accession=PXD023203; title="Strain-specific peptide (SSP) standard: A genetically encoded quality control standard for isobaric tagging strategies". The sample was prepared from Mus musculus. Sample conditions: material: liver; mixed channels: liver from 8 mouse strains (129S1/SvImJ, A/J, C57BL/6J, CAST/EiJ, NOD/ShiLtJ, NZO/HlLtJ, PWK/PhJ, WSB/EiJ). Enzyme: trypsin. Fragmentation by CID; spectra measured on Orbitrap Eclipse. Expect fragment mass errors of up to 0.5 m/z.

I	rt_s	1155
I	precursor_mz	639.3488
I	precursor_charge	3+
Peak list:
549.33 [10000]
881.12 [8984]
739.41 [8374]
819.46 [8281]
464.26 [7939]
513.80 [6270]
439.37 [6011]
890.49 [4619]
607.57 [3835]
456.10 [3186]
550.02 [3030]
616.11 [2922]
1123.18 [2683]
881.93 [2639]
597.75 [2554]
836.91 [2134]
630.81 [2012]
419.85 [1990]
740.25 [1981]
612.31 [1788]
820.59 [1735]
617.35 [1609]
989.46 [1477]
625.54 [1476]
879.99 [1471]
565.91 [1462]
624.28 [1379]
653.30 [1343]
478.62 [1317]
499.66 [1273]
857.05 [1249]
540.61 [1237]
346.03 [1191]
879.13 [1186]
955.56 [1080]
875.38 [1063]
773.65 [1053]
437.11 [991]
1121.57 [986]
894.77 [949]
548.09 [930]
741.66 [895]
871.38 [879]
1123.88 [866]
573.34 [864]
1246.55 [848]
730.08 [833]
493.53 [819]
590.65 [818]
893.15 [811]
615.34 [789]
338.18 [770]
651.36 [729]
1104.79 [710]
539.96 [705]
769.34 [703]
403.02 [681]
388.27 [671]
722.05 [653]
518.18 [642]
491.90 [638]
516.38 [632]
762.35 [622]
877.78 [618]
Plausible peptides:
1. [+304.2071]-RETVHVAPAPDTYR (0.99)
Mods: a TMTpro tag on the N-terminus | Formula: C78[13C]7H135N23[15N]2O25 | Monoisotopic mass: 1915.0236 Da | Error: +0.5 ppm | Explained intensity: 46% | Bonds covered: 8 of 13 | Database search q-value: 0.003 | Protein match: Ethanolamine-phosphate phospho-lyase (Etnppl, Q8BWU8) | Location: 162-175 | Species: Mus musculus | Observed mass: 1915.025 Da | Order not fixed by the main ion series: R1-H5, P10-D11
Annotated peaks: {"y2": 338.18, "y3": 439.37, "b5 2+": 464.26, "b11 3+": 493.53, "b6 2+": 513.80, "b7-H2O 2+": 540.61, "b7 2+": 549.33, "b2-NH3": 573.34, "b8 2+": 597.75, "y5": 651.36, "b11 2+": 739.41, "y7": 819.46, "y7 13C": 820.59, "b13 2+": 871.38, "y8": 890.49, "y9": 989.46}